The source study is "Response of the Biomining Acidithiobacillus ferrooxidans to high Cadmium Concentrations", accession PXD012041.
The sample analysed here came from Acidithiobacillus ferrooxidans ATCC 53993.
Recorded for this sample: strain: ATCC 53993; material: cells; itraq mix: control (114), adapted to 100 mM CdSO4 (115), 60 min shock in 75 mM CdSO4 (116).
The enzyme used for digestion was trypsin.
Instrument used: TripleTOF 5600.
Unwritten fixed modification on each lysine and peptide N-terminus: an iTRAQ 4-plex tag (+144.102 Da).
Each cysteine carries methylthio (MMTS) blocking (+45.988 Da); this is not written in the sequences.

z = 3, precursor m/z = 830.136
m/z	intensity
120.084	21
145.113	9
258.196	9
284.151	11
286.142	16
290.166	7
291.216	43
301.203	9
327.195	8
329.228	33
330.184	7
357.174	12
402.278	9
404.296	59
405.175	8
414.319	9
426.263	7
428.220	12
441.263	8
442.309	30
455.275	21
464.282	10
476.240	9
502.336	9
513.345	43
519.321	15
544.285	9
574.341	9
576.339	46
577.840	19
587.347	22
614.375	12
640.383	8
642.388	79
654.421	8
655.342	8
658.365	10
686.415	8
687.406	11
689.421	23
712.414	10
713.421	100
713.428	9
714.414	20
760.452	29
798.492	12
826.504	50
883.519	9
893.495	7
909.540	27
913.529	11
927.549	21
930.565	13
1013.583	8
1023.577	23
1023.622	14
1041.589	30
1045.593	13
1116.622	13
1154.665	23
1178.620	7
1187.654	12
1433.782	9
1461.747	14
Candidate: LAIAEALTNLFAADVAALGDIK [firm, 99%]
Mods: only the fixed ones | From protein: Phosphoribosylformylglycinamidine synthase (purL, A0A2W1KFP2) | Protein's organism: Acidithiobacillus ferrooxidans | Neutral mass: 2487.386 Da
What each peak is:
- 120.08: F immonium
- 258.20: b1
- 291.22: y1
- 329.23: b2
- 357.17: AADV internal
- 404.30: y2
- 405.18: FAAD internal
- 414.32: a3
- 442.31: b3
- 513.35: b4
- 519.32: y3
- 576.34: y4
- 642.39: b5
- 689.42: y5
- 713.43: b6
- 760.45: y6
- 826.50: b7
- 909.54: b8-18
- 913.53: y8-17
- 927.55: b8
- 930.57: y8
- 1023.58: b9-18
- 1041.59: b9
- 1045.59: y9
- 1116.62: y10
- 1154.67: b10
- 1187.65: y11